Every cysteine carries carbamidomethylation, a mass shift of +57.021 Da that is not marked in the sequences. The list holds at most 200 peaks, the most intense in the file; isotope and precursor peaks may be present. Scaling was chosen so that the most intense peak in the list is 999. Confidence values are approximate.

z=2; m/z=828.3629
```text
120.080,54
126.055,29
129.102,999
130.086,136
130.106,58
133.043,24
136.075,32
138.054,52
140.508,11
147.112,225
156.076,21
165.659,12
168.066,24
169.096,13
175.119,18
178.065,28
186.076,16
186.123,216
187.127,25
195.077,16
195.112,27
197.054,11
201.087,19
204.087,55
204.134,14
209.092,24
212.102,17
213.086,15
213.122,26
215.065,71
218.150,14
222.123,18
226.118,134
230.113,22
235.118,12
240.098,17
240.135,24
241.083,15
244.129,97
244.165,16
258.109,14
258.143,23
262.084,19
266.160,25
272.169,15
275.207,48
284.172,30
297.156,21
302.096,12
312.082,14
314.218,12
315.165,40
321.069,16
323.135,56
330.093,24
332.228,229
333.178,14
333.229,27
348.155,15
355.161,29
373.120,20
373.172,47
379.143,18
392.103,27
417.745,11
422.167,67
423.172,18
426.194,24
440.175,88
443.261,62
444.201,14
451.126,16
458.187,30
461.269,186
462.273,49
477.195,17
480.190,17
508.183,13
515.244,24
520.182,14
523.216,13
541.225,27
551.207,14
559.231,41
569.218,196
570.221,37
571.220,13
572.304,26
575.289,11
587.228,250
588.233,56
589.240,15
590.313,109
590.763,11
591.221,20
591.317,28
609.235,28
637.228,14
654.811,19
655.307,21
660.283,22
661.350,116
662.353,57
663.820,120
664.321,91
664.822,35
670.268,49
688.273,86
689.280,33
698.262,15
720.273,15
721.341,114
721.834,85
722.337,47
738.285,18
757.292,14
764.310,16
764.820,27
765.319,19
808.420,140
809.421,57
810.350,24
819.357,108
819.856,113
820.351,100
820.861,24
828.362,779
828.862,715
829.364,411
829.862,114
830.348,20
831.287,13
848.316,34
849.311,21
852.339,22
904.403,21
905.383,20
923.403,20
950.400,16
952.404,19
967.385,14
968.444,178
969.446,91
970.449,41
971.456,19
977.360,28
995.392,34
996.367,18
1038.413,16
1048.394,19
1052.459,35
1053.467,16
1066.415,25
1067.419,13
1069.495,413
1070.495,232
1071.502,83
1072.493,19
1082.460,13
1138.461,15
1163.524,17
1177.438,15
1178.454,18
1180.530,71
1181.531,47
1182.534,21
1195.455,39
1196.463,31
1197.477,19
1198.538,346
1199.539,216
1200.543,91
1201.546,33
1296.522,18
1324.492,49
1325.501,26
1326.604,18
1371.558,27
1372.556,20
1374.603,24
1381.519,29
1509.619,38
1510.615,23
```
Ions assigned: immonium F (120.080), y1-H2O (129.102), y1-NH3 (130.086), y1-H2O 13C (130.106), immonium C(cam) (133.043), y1 (147.112), int(GK) (186.123), int(GK) 13C (187.127), b2-H2O (197.054), int(AE) (201.087), b2 (215.065), int(KE-H2O) (240.135), int(DK) (244.129), int(KE) (258.143), int(TC) (262.084), y2 (275.207), int(EGK-H2O) (297.156), a3 (302.096), b3-H2O (312.082), y3-H2O (314.218), int(EGK) (315.165), b3 (330.093), y3 (332.228), y3 13C (333.229), int(FAE) (348.155), int(DKE-H2O) (355.161), int(DKE) (373.172), int(CFA) (379.143), b4-H2O (440.175), y4-H2O (443.261), b4 (458.187), y4 (461.269), y4 13C (462.273), int(FAEE) (477.195), int(TCFA) (480.190), int(CFAE) (508.183), a5 (559.231), b5-H2O (569.218), b5-H2O 13C (570.221), b5-H2O 13C2 (571.220), y5-H2O (572.304), b5 (587.228), b5 13C (588.233), b5 13C2 (589.240), y5 (590.313), y10-H2O²⁺ (590.763), y5 13C (591.317), y11-H2O²⁺ (654.811), y11-NH3²⁺ (655.307), a6 (660.283), y6 (661.350), y6 13C (662.353), y11²⁺ (663.820), y11²⁺ 13C (664.321), y11²⁺ 13C2 (664.822), b6-H2O (670.268), b6 (688.273), b6 13C (689.280), y12²⁺ (721.341), y7 (808.420), y7 13C (809.421), p-H2O²⁺ (819.357), p-H2O²⁺ 13C (819.856), p-H2O²⁺ 13C2 (820.351), p²⁺ (828.362), p²⁺ 13C (828.862), p²⁺ 13C2 (829.364), p²⁺ 13C3 (829.862), b7-NH3 (831.287), b7 (848.316), y8 (968.444), y8 13C (969.446), y8 13C2 (970.449), y8 13C3 (971.456), b8-H2O (977.360), a9 (1038.413), b9-H2O (1048.394), y9-NH3 (1052.459), y9-NH3 13C (1053.467), b9 (1066.415), b9 13C (1067.419), y9 (1069.495), y9 13C (1070.495), y9 13C2 (1071.502), b10-H2O (1177.438), y10-H2O (1180.530), y10-H2O 13C (1181.531), y10-H2O 13C2 (1182.534), b10 (1195.455), b10 13C (1196.463), b10 13C2 (1197.477), y10 (1198.538), y10 13C (1199.539), y10 13C2 (1200.543), y10 13C3 (1201.546), b11 (1324.492), b11 13C (1325.501), b12 (1381.519), b13 (1509.619), b13 13C (1510.615)
Proposed sequence: (fo)-ADDKETCFAEEGKK
ID confidence: 0.90
Formula: C68H106N18O28S | Mass error: -1.9 ppm | Explained intensity: 83% | Backbone bonds with an ion: 12 of 13 | From protein: Albumin (ALB, P02768) | Residues the ladder does not order: A1-D2

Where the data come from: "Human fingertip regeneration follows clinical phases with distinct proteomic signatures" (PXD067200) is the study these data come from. Species: Homo sapiens. Sample conditions: material: wound fluid; clinical group: fingertip amputation wound; treatment: silicone finger cap. The digestion used trypsin. The peptides were measured on Q Exactive HF.